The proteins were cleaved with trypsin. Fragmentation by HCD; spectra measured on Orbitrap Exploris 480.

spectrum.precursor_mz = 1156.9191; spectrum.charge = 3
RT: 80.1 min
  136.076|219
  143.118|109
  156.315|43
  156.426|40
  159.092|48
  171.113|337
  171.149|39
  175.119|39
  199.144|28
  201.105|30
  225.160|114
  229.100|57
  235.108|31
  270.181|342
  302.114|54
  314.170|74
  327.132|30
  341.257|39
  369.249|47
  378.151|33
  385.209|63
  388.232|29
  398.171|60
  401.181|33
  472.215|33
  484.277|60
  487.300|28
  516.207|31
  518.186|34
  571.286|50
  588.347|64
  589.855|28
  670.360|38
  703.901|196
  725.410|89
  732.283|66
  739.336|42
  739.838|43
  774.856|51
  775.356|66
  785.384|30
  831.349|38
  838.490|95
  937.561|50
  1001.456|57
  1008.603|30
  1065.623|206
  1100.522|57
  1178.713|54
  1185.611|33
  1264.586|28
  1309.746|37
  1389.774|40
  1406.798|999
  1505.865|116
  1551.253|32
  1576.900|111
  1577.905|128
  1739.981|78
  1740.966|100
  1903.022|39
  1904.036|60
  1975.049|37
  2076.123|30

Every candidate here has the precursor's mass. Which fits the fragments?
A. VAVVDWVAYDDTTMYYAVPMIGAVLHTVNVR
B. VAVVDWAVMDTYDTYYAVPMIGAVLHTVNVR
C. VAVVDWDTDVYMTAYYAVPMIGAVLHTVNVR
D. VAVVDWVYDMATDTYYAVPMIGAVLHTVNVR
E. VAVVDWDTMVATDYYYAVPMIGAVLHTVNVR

Option: C; peptide: VAVVDWDTDVYMTAYYAVPMIGAVLHTVNVR.

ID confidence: 0.99
Fragment matches: [(175.119, "y1 +R"), (388.232, "y3 +NV"), (487.300, "y4 +V"), (588.347, "y5 +T"), (725.410, "y6 +H"), (838.490, "y7 +L"), (937.561, "y8 +V"), (1008.603, "y9 +A"), (1065.623, "y10 +G"), (1178.713, "y11 +I"), (589.855, "y11(2+)"), (1309.746, "y12 +M"), (1406.798, "y13 +P"), (703.901, "y13(2+)"), (1505.865, "y14 +V"), (1576.900, "y15 +A"), (1739.981, "y16 +Y"), (1903.022, "y17 +Y"), (171.113, "b2 +VA"), (270.181, "b3 +V"), (369.249, "b4 +V"), (484.277, "b5 +D"), (670.360, "b6 +W"), (785.384, "b7 +D"), (1001.456, "b9 +TD"), (1100.522, "b10 +V"), (1389.774, "y13-17"), (143.118, "a2"), (341.257, "a4"), (171.149, "internal VV-28"), (199.144, "internal VV"), (201.105, "internal PM-28"), (229.100, "internal PM"), (235.108, "internal AY"), (302.114, "internal DW"), (314.170, "internal VVD"), (327.132, "internal YY"), (385.209, "internal AVVD"), (398.171, "internal AYY"), (401.181, "internal VDW"), (516.207, "internal VDWD"), (518.186, "internal DWDT"), (136.076, "imm. Y"), (159.092, "imm. W"), (1577.905, "y15 isotope"), (1904.036, "y17 isotope")]